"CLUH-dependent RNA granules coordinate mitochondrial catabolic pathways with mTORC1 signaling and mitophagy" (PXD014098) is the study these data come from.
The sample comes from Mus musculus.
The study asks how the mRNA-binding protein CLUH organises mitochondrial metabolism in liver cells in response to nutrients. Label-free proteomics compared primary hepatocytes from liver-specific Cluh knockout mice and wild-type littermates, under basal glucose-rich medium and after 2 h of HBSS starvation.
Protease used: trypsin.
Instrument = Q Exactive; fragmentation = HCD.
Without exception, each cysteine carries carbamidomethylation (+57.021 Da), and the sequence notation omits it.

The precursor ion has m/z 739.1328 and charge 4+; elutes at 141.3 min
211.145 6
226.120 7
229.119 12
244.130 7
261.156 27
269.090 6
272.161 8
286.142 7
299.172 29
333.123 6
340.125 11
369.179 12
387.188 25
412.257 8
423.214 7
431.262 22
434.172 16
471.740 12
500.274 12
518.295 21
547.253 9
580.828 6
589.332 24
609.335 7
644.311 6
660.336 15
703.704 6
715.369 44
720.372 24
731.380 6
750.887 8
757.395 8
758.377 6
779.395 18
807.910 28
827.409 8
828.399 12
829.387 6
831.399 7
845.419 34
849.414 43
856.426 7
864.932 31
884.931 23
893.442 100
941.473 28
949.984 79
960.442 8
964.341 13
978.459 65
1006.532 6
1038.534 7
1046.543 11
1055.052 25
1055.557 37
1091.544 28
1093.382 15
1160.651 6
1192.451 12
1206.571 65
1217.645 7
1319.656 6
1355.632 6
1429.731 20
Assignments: 261.156 [y2+], 431.262 [y4+], 1217.645 [y11+], 609.335 [y11++], 1429.731 [y13+], 715.369 [y13++], 750.887 [y14++], 779.395 [y15++], 807.910 [y16++], 864.932 [y17++], 893.442 [y18++], 949.984 [y19++], 1006.532 [y20++], 1055.052 [y21++], 703.704 [y21+++], 299.172 [b3+], 412.257 [b4+], 660.336 [b6+], 731.380 [b7+], 845.419 [b8+], 1055.557 [b10+], 244.130 [y2-NH3+], 856.426 [y17-NH3++], 884.931 [y18-NH3++], 941.473 [y19-NH3++], 1046.543 [y21-NH3++], 1319.656 [y26-NH3++], 827.409 [b8-H2O+], 828.399 [b8-NH3+], 1038.534 [b10-NH3+], 211.145 [int. PI], 226.120 [int. GAP], 333.123 [int. M[+15.9949]AN], 434.172 [int. TM[+15.9949]AN]
Rank 1: GQILTM[+15.9949]ANPIIGNGGAPDTTARDELGLNK (confidence 0.99)
Molecular formula: C124H209N37O44S
Theoretical neutral mass: 2952.4975 Da
Error: +1.6 ppm
Matched intensity: 59%
Backbone bonds with an ion: 16 of 28
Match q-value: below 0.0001
Protein match: Carbamoyl-phosphate synthase [ammonia], mitochondrial (Cps1, Q8C196)
Location: 91-119
Protein's organism: Mus musculus
Observed mass: 2952.502 Da
Order taken from the database: G1-I3, T5-M6, P17-D18, T19-L25, G26-L27, N28-K29